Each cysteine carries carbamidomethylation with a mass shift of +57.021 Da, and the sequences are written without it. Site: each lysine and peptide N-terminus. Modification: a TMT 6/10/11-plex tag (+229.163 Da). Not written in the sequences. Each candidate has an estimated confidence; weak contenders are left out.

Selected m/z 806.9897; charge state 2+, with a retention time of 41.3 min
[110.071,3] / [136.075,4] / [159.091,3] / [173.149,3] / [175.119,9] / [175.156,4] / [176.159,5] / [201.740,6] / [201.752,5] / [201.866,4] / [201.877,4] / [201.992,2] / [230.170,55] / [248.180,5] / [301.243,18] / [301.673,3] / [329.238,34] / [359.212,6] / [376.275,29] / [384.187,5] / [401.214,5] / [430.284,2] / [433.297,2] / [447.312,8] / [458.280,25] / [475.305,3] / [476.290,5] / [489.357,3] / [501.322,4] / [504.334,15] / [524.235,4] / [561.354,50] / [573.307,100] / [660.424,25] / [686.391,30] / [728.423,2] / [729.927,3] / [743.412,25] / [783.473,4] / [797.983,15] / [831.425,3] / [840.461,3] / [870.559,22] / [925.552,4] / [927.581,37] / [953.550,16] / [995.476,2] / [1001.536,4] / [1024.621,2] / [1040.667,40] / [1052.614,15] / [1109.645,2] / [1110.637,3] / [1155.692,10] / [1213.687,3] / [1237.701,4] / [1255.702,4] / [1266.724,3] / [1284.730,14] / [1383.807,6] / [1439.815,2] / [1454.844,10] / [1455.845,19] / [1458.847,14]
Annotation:
* 230.170 = intact tag
* 301.243 = a1
* 329.238 = b1
* 376.275 = y1
* 430.284 = a2
* 447.312 = y2
* 458.280 = b2
* 504.334 = y3
* 561.354 = y4
* 573.307 = b3
* 660.424 = y5
* 686.391 = b4
* 743.412 = b5
* 797.983 = precursor-18^2
* 840.461 = b6
* 870.559 = y7
* 925.552 = a7
* 927.581 = y8
* 953.550 = b7
* 1024.621 = a8
* 1040.667 = y9
* 1052.614 = b8
* 1109.645 = b9
* 1155.692 = y10
* 1237.701 = b11
* 1266.724 = y11-18
* 1284.730 = y11
Possible peptides:
#1 VEDLGPIVGGAK: 99%
Molecular formula: C67[13C]8H127N15[15N]2O21 | Calculated mass: 1611.9602 Da | Backbone bonds with an ion: 11 of 11 | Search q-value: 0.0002 | Residues whose order the peaks leave open: none

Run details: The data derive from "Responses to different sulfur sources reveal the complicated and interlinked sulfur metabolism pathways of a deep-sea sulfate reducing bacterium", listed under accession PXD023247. Derived from Oceanidesulfovibrio marinus. Conditions of this sample: run type: fraction series; strain: CS1; material: cells. Proteins were subjected to digestion with trypsin. MS instrument: Q Exactive Plus | fragmentation: HCD.